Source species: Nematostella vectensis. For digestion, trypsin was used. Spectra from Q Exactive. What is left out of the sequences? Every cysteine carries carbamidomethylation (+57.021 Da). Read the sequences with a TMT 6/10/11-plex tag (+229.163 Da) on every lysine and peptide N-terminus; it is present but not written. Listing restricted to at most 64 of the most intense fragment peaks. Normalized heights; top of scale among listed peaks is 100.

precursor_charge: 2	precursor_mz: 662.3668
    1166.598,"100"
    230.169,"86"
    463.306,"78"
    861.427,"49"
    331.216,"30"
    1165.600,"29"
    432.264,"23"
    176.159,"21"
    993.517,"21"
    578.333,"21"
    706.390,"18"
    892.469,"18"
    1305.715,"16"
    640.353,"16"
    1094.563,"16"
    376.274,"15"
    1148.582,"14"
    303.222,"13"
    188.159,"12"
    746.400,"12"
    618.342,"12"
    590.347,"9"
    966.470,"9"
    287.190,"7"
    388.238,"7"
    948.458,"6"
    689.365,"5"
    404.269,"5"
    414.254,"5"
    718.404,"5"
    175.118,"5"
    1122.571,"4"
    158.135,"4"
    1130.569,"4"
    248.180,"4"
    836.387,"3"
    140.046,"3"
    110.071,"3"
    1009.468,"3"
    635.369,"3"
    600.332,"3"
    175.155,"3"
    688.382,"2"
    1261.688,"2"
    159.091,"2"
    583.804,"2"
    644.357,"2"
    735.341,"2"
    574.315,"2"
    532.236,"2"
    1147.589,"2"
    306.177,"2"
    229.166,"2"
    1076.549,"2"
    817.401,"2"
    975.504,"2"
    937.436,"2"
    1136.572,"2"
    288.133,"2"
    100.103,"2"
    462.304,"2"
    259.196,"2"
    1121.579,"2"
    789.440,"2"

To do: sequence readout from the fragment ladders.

The precursor at m/z 662.3668 with charge 2+ has a neutral mass of 1322.719 Da.

From a start of water plus a proton (19.018), the y ions read from the C-terminal end:
y1 376.274: +357.256 = K(+229.16)
y2 463.306: +87.032 = S
y3 578.333: +115.027 = D
y4 706.390: +128.057 = Q
y5 892.469: +186.079 = W
y6 993.517: +101.048 = T
Last y ion to whole peptide (MH+): 330.21 = T with the terminal +229.16

From a start of one proton (1.007), the b ions read from the N-terminal end:
b1 331.216: +330.209 = T with the terminal +229.16
b2 432.264: +101.048 = T
b3 618.342: +186.078 = W
b4 746.400: +128.058 = Q
b5 861.427: +115.027 = D
b6 948.458: +87.031 = S
The gap from the last b ion to the whole peptide (MH+, less water) is 357.26, which corresponds to K(+229.16)

TTWQDSK is the matched peptide, and its calculated mass is 1322.724 Da.

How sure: 99%
Fragment assignments:
376.274  y1
463.306  y2
578.333  y3
706.390  y4
892.469  y5
993.517  y6
331.216  b1
432.264  b2
618.342  b3
746.400  b4
861.427  b5
948.458  b6
688.382  y4-H2O
689.365  y4-NH3
975.504  y6-H2O
414.254  b2-H2O
600.332  b3-H2O
303.222  a1
404.269  a2
590.347  a3
718.404  a4
288.133  internal-TW
159.091  W immonium
230.169  intact tag